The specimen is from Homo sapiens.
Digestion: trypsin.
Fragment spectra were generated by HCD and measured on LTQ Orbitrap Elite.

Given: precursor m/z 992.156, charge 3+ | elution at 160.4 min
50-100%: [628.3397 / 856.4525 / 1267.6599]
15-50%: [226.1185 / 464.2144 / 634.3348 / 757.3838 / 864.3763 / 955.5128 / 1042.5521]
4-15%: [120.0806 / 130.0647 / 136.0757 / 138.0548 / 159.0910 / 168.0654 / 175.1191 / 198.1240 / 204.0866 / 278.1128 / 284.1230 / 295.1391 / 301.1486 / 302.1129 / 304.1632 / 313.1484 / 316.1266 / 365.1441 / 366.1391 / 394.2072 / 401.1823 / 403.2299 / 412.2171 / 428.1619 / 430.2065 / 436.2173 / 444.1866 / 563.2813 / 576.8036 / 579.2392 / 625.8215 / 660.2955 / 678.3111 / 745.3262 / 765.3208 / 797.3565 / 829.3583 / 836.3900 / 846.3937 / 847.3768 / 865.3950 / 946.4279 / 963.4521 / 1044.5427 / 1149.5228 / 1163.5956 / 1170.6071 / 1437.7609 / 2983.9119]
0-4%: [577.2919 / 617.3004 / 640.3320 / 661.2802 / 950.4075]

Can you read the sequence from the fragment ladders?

Since the precursor at m/z 992.156 has charge 3+, its neutral mass is 2973.446 Da.

y ladder, starting at 19.018 for water plus a proton, read from the C-terminus:
y1 175.1191: +156.1013 = R
y2 304.1632: +129.0441 = E
y3 403.2299: +99.0667 = V
y5 628.3397: +225.1098 = perhaps P + Q (order unknown)
y6 757.3838: +129.0441 = E
y7 856.4525: +99.0687 = V
y8 955.5128: +99.0603 = V
y9 1042.5521: +87.0393 = S
y10 1170.6071: +128.0550 = Q
y11 1267.6599: +97.0528 = P
y13 1437.7609: +170.1010 = perhaps A + V, or G + L/I (order unknown)
End of the y ladder to MH+: 1536.69 = a gap of unknown composition

b series read N-terminus first; origin at a proton (1.007):
b? 301.1486: +300.1413 = perhaps H + Y, or N + W (order unknown)
b? 464.2144: +163.0658 = Y
b? 563.2813: +99.0669 = V
b? 678.3111: +115.0298 = D
b? 864.3763: +186.0652 = W
b? 963.4521: +99.0758 = V
b? 1149.5228: +186.0707 = W

From b 1149.5228, y 1437.7609 and the neutral mass: 388.18 = a gap of unknown composition

Together the steps give <gap 300.1413>YVDWVW<gap 388.18><gap 170.1010>PQSVVE<gap 225.1098>VER, with each open stretch written as its mass.

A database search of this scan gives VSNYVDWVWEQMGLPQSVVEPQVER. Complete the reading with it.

- VSN: calculated 300.143, observed 300.1413
- EQM: calculated 388.142, observed 388.18
- GL: calculated 170.106, observed 170.1010
- PQ: calculated 225.111, observed 225.1098
Its calculated mass is 2973.433 Da, and the precursor gives 2973.446.

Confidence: 0.99
Fragment assignments:
imm Y: 136.08
imm W: 159.09
y1: 175.12
internal PQ-CO: 198.12
internal PQ: 226.12
internal NY: 278.11
b3-NH3: 284.12
internal PQS-H2O: 295.14
b3: 301.15
internal DW: 302.11
y2: 304.16
internal PQS: 313.15
internal WE: 316.13
internal SNY: 365.14
internal VDW: 401.18
y3: 403.23
internal PQSV: 412.22
a4: 436.22
internal WEQ: 444.19
b4: 464.21
b5: 563.28
y10-H2O^2: 576.80
y10-NH3^2: 577.29
y11-NH3^2: 625.82
y5: 628.34
y11^2: 634.33
internal PQSVVE: 640.33
b6-H2O: 660.30
b6-NH3: 661.28
b6: 678.31
y6: 757.38
a7: 836.39
y7: 856.45
b7: 864.38
b8-NH3: 946.43
y8: 955.51
b8: 963.45
y9: 1042.55
b9: 1149.52
y10: 1170.61
y11: 1267.66
y13: 1437.76